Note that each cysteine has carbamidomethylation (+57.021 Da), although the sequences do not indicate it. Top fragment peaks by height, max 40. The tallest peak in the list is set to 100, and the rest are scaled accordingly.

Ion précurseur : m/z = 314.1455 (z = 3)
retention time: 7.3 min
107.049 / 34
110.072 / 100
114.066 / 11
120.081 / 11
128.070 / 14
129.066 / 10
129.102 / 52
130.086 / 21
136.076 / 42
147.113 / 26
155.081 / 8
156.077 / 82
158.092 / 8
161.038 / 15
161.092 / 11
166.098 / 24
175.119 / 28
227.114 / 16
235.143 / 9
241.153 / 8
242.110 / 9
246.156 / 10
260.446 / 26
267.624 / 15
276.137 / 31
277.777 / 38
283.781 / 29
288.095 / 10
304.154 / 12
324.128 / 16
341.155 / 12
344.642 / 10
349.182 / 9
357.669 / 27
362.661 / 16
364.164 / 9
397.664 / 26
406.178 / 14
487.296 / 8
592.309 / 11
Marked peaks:
- y1 +K, 147.11
- y1-H2O, 129.10
- y1-NH3, 130.09
- immonium F, 120.08
Putative peptide: QQM(ox)FENK (possible, 60%)

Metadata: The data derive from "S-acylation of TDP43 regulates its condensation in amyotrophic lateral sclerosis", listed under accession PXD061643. Organism(s): Homo sapiens. Sample conditions: strain: SH-SY5Y; material: cells; genotype: TurboID-TDP43 C244A mutant; extract: streptavidin pull-down. The protease used was trypsin. Instrument = Q Exactive; fragmentation = HCD.